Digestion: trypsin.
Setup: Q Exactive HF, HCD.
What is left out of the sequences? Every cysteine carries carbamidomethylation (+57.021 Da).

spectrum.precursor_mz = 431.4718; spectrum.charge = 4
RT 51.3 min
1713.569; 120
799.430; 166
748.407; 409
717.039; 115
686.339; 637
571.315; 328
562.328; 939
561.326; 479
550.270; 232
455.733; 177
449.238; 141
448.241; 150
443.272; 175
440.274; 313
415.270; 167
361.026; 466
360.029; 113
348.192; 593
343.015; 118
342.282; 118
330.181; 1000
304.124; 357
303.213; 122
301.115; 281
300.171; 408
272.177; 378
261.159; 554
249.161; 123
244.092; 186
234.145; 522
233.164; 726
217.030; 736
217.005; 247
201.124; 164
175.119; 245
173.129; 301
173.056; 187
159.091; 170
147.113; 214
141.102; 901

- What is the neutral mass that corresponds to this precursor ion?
  1721.858 Da [(m/z − 1.00728) × 4].

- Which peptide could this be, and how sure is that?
    FLSLYGDQIDMHRK | firm, 99%

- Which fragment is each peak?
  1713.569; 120 [none]
799.430; 166 [y(6)+]
748.407; 409 [none]
717.039; 115 [none]
686.339; 637 [y(5)+]
571.315; 328 [y(4)+]
562.328; 939 [none]
561.326; 479 [none]
550.270; 232 [y(9)++]
455.733; 177 [y(7)-NH3++]
449.238; 141 [none]
448.241; 150 [none]
443.272; 175 [b(4)-H2O+]
440.274; 313 [y(3)+]
415.270; 167 [none]
361.026; 466 [none]
360.029; 113 [none]
348.192; 593 [b(3)+]
343.015; 118 [none]
342.282; 118 [none]
330.181; 1000 [b(3)-H2O+]
304.124; 357 [none]
303.213; 122 [y(2)+]
301.115; 281 [int(GDQ)]
300.171; 408 [none]
272.177; 378 [none]
261.159; 554 [b(2)+]
249.161; 123 [none]
244.092; 186 [none]
234.145; 522 [none]
233.164; 726 [a(2)+]
217.030; 736 [none]
217.005; 247 [none]
201.124; 164 [none]
175.119; 245 [none]
173.129; 301 [none]
173.056; 187 [none]
159.091; 170 [none]
147.113; 214 [y(1)+]
141.102; 901 [none]

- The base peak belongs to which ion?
  Peak m/z 330.181 -> b(3)-H2O+: the first 3 residues (FLS), charge 1+ after loss of water.

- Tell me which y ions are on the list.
  y1, y2, y3, y4, y5, y6 and y9.